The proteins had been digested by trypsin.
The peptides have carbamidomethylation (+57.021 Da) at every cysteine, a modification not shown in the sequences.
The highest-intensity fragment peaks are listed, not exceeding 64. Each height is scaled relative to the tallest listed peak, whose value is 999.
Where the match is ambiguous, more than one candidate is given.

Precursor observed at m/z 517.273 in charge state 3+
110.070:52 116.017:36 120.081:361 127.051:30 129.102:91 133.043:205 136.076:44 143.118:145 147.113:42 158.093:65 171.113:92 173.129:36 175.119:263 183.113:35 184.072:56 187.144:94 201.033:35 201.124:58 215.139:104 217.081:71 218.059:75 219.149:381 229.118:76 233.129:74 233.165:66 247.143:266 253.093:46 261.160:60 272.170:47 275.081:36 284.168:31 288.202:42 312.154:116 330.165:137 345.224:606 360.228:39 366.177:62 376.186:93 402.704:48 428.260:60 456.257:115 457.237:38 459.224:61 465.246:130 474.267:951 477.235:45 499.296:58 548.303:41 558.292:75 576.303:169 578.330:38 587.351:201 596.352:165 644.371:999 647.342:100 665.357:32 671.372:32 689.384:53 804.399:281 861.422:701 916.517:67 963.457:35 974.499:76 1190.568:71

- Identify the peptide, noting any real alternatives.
  #1 VFLDTLGCGLEGLR, almost certain, 99%

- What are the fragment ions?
  175.12,y1
288.20,y2
345.22,y3
474.27,y4
587.35,y5
644.37,y6
804.40,y7
402.70,y7++
861.42,y8
974.50,y9
1190.57,y11
247.14,b2
360.23,b3
576.30,b5
689.38,b6
963.46,b9
158.09,y1-NH3
456.26,y4-H2O
457.24,b4-H2O
558.29,b5-H2O
671.37,b6-H2O
219.15,a2
548.30,a5
143.12,internal-LG-CO
171.11,internal-LG
187.14,internal-TL-CO
201.12,internal-LD-CO
215.14,internal-TL
217.08,internal-DT
218.06,internal-GC
229.12,internal-LD
233.17,internal-FL-CO
261.16,internal-FL
275.08,internal-GCG
312.15,internal-LDT-H2O
330.17,internal-LDT
376.19,internal-FLD
477.24,internal-FLDT
120.08,immonium F
133.04,immonium C(cam)